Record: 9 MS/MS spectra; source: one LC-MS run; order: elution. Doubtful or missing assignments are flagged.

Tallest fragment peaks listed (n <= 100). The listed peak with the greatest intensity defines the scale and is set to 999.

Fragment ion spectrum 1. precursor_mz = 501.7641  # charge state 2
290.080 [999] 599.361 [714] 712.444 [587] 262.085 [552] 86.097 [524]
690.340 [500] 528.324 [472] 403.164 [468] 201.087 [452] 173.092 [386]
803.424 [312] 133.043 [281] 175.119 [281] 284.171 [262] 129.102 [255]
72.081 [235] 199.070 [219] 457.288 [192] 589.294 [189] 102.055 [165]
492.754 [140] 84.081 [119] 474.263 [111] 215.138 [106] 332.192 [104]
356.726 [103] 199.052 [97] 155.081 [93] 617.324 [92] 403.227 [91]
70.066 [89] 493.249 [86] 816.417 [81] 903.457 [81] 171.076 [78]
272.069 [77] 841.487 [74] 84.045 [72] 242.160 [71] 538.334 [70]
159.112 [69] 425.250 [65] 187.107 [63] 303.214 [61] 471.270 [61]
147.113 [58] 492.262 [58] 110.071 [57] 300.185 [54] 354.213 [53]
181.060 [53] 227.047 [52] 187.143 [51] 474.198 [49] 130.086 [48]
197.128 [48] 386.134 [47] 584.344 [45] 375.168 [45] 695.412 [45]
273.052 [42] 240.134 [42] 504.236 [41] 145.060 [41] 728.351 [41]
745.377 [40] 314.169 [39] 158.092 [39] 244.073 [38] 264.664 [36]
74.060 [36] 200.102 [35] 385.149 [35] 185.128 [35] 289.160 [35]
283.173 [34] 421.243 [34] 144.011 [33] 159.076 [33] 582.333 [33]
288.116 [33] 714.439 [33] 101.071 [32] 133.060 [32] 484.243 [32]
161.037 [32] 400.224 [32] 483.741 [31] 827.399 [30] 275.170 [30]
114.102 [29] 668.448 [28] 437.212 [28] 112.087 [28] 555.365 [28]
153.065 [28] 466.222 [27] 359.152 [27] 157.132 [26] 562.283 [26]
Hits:
1. VSAQLNQDK (confidence 0.90)
Molecular formula: C41H71N13O16 | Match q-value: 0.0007 | Source protein: Nitrate ABC transporter substrate-binding protein (RAM_10115, A0A9R0U7D9) | Order taken from the database: N6-D8
Peaks accounted for: 72.081 Imm-V, 84.045 Imm-Q-NH3, 84.081 Imm-K-NH3, 86.097 Imm-L/I, 101.071 Imm-Q, 129.102 y1-H2O, 130.086 y1-NH3, 147.113 y1, 159.112 a2, 187.107 b2, 240.134 b3-H2O, 492.754 p-H2O^2, 493.249 p-NH3^2, 504.236 y4, 617.324 y5, 728.351 y6-NH3, 745.377 y6, 816.417 y7, 903.457 y8
Further peaks fit a co-eluting peptide: AEITDAAGQK [z=2] - 201.087 b2, 275.170 y2, 314.169 b3, 332.192 y3, 403.227 y4, 474.263 y5, 589.294 y6, 690.340 y7, 803.424 y8

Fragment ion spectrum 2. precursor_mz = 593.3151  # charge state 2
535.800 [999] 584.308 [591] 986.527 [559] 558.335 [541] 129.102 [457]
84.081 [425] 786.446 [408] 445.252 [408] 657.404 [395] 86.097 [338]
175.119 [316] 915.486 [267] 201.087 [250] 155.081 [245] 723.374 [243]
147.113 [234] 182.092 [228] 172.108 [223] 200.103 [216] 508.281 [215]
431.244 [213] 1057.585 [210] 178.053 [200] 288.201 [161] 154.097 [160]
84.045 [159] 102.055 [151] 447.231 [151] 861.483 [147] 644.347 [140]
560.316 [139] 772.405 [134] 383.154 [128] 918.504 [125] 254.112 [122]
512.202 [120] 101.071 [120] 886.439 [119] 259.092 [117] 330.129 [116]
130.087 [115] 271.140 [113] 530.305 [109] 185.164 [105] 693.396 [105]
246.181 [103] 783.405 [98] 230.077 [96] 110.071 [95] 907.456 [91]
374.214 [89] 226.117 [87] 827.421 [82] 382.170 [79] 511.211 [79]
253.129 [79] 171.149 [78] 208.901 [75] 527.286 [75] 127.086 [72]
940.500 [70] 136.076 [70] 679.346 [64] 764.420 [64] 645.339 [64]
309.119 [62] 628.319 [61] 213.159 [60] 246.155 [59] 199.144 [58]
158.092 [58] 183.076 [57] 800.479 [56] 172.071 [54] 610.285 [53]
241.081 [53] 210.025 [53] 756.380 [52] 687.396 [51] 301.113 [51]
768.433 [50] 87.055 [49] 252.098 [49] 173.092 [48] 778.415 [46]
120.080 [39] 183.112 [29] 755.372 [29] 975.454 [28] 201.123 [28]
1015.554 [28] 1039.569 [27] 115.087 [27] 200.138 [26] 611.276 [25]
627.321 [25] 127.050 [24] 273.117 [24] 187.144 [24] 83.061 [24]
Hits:
1. QAAEEVIAQAR (confidence 0.99)
Molecular formula: C49H84N16O18 | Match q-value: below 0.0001 | Source protein: Carbon-monoxide dehydrogenase large subunit (RAM_26720, A0A9R0P026) | Order taken from the database: Q1-A2
Peaks accounted for: 84.045 Imm-E-H2O, 86.097 Imm-L/I, 101.071 a1, 102.055 Imm-E, 158.092 y1-NH3, 172.108 a2, 173.092 int(AE-CO), 175.119 y1, 182.092 b2-H2O, 183.076 b2-NH3, 185.164 int(VI-CO), 200.103 b2, 201.087 int(AE), 213.159 int(VI), 241.081 int(EE-H2O), 246.155 y2, 253.129 b3-H2O, 254.112 b3-NH3, 259.092 int(EE), 271.140 b3, 330.129 int(AEE), 374.214 y3, 382.170 b4-H2O, 383.154 b4-NH3, 445.252 y4, 511.211 b5-H2O, 512.202 b5-NH3, 558.335 y5, 584.308 p-H2O^2, 610.285 b6-H2O, 657.404 y6, 768.433 y7-H2O, 786.446 y7, 915.486 y8, 986.527 y9

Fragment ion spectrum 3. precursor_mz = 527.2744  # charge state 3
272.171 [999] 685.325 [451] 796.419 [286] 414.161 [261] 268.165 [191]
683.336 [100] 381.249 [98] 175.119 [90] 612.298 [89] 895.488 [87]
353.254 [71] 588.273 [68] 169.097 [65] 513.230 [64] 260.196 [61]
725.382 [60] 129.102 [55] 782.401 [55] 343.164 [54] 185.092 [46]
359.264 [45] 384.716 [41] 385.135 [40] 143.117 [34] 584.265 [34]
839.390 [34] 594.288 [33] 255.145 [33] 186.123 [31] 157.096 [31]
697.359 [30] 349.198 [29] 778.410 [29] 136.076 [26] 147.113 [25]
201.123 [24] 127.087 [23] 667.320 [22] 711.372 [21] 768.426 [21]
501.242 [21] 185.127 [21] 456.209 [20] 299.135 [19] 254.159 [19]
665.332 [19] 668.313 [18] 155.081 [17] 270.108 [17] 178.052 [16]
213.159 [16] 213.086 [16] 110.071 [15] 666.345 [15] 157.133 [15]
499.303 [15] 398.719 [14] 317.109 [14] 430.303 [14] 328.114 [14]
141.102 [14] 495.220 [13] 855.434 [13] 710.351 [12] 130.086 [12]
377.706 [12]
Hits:
1. GPDDKVIAVPSNDPR (confidence 0.99)
Molecular formula: C67H110N20O24 | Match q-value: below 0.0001 | Source protein: Inorganic pyrophosphatase (ppa, A0A9R0P6W8) | Order taken from the database: G1-P2, N12-D13
Peaks accounted for: 127.087 a2, 155.081 b2, 157.096 int(PS-CO), 157.133 int(IA-CO), 175.119 y1, 185.092 int(PS), 185.127 int(IA), 213.086 int(PD), 213.159 int(VI), 254.159 y2-H2O, 255.145 y2-NH3, 268.165 int(AVP), 270.108 b3, 272.171 y2, 299.135 int(PSN), 317.109 int(SND), 328.114 int(PDD), 343.164 y6^2, 381.249 int(IAVP), 385.135 b4, 414.161 int(PSND), 456.209 int(PDDK), 495.220 b5-H2O, 501.242 y4, 513.230 b5, 588.273 y5, 594.288 b6-H2O, 612.298 b6, 667.320 y6-H2O, 685.325 y6, 725.382 b7, 768.426 a8, 778.410 b8-H2O, 796.419 b8, 855.434 y8, 895.488 b9

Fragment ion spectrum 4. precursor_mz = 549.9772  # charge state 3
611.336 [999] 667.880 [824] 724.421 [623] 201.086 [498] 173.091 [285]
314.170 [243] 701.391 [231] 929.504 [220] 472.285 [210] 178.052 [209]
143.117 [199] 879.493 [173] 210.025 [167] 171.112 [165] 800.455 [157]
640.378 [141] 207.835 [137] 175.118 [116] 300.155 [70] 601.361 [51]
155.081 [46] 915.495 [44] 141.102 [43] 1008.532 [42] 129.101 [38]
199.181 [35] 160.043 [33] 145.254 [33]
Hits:
1. AELLGERPAAPAPVTR (confidence 0.90)
Molecular formula: C72H122N22O22 | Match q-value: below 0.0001 | Source protein: 6-deoxyerythronolide-B synthase (RAM_03155, A0A9R0NR57) | Order taken from the database: A1-E2, G5-R7, P8-A10, P11-A12, P13-T15
Peaks accounted for: 173.091 a2, 175.118 y1, 201.086 b2, 314.170 b3, 472.285 y4, 611.336 y12^2, 640.378 y6, 667.880 y13^2, 724.421 y14^2, 879.493 y9
Further peaks fit a co-eluting peptide: AVEVAEVAGVR [z=2] - 171.112 b2, 300.155 b3, 701.391 y7, 800.455 y8, 929.504 y9

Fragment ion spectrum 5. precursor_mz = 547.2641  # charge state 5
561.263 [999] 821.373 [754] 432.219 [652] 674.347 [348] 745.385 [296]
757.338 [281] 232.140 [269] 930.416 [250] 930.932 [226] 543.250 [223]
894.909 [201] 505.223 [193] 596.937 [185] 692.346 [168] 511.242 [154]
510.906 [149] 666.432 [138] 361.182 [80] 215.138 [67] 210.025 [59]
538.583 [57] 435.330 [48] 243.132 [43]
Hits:
1. KHDAIHPFDHDEAQFAQALEAEGR (confidence 0.90)
Molecular formula: C119H174N36O39 | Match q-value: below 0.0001 | Source protein: Trigger factor (tig, A0A9R0UC52) | Order taken from the database: K1-A13, G23-R24
Peaks accounted for: 215.138 int(LE-CO), 232.140 y2, 243.132 int(LE), 361.182 y3, 432.219 y4, 505.223 b13^3, 543.250 y5-H2O, 561.263 y5, 596.937 b15^3, 674.347 y6, 745.385 y7, 757.338 b13^2, 821.373 b14^2, 894.909 b15^2, 930.416 b16^2

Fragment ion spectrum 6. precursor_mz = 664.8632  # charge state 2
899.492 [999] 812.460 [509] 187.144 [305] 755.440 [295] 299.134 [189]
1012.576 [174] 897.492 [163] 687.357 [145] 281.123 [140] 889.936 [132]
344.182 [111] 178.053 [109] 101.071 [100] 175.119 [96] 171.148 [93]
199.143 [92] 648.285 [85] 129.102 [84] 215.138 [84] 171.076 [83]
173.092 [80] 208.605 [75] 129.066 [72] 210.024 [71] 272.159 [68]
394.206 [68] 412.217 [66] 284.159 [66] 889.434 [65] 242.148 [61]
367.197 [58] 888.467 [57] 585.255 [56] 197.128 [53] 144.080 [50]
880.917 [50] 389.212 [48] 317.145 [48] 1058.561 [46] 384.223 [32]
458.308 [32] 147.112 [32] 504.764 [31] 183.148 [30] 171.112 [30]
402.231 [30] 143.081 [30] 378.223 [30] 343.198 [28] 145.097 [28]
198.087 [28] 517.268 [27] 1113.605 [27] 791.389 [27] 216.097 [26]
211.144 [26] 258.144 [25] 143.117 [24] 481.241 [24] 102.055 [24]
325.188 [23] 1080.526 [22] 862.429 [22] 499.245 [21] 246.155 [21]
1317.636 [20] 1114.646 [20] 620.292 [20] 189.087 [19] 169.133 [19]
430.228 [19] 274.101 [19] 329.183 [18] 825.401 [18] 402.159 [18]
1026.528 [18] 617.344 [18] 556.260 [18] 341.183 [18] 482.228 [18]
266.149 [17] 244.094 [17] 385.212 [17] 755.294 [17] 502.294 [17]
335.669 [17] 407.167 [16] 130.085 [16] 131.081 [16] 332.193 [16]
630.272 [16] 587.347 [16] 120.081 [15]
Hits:
1. GASTLSGPAEIVAR (confidence 0.99)
Molecular formula: C56H97N17O20 | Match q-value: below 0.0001 | Source protein: Diaminopimelate epimerase (dapF, A0A9R0NUL5) | Order taken from the database: G1-A2, P8-A9, I11-V12
Peaks accounted for: 101.071 a2, 102.055 Imm-E, 129.066 b2, 143.117 int(VA-CO), 171.076 int(ST-H2O), 171.112 int(VA), 175.119 y1, 187.144 int(TL-CO), 189.087 int(ST), 197.128 int(TL-H2O), 198.087 b3-H2O, 215.138 int(TL), 216.097 b3, 246.155 y2, 258.144 int(LSG), 299.134 b4-H2O, 317.145 b4, 378.223 y7^2, 402.231 a5, 412.217 b5-H2O, 430.228 b5, 458.308 y4, 499.245 b6-H2O, 587.347 y5, 755.440 y7, 812.460 y8, 899.492 y9, 1012.576 y10

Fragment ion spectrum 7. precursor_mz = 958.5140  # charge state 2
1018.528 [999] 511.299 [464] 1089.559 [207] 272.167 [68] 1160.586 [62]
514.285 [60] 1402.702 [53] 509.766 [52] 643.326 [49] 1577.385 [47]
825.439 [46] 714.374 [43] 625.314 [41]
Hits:
1. ELTGIELAAPPTPDPAAPR (confidence 0.90)
Molecular formula: C85H138N22O28 | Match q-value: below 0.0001 | Source protein: Beta-lactamase class C (RAM_17600, A0A9R0NWL6) | Order taken from the database: E1-I5, P10-D14, P15-A17, P18-R19
Peaks accounted for: 272.167 y2, 509.766 y10^2, 511.299 y5, 514.285 b5, 625.314 b6-H2O, 643.326 b6, 1018.528 y10, 1089.559 y11, 1160.586 y12, 1402.702 y14

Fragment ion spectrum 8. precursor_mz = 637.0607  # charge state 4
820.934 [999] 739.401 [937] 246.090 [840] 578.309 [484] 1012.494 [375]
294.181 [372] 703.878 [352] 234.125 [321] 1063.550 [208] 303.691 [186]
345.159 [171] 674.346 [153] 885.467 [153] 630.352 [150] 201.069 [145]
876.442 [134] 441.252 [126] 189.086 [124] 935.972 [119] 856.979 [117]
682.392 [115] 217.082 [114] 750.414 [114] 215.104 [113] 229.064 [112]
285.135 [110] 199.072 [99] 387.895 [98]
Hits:
1. MNVDTDTQYAFTRPIVDHFFK (confidence 0.90)
Molecular formula: C116H169N29O34S | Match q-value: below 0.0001 | Source protein: Fructose-bisphosphate aldolase (RAM_46720, A0A9R0P7S0) | Order taken from the database: M1-N2, D4-Q8, T12-D17, F20-K21
Peaks accounted for: 189.086 int(DT-CO), 199.072 int(DT-H2O), 215.104 int(VD), 217.082 int(DT), 229.064 b2-NH3, 246.090 b2, 285.135 int(HF), 294.181 y2, 345.159 b3, 441.252 y3, 578.309 y4, 630.352 y10^2, 703.878 y11^2, 739.401 y12^2, 820.934 y13^2, 876.442 y14-NH3^2

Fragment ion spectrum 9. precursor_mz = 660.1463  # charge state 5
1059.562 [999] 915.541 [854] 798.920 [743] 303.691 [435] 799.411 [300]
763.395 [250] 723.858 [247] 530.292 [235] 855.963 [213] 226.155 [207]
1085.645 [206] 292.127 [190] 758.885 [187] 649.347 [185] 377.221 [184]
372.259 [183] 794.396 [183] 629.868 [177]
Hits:
1. VAEPKPSKQDLFNAALAAAGEEPSTEATTPKK (confidence 0.60)
2. another sequence or form (confidence 0.40)
Peaks accounted for: 226.155 int(PK), 372.259 y3, 530.292 y10^2, 758.885 y15^2, 763.395 b14^2, 794.396 y16^2, 798.920 b15^2, 1059.562 y10

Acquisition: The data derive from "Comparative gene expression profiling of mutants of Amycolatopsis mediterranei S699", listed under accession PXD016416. The sample derives from Amycolatopsis mediterranei S699. Proteome profiling compares wild type Amycolatopsis mediterranei S699 with the mutant DCO#34, which produces 24-desmethylrifamycin B, at 42 h and 96 h of growth to study how rifamycin and its analog are made. A strain that does not produce the analog serves as negative control. Sample conditions: material: cells. The digestion used trypsin. Note that the instrument was Q Exactive.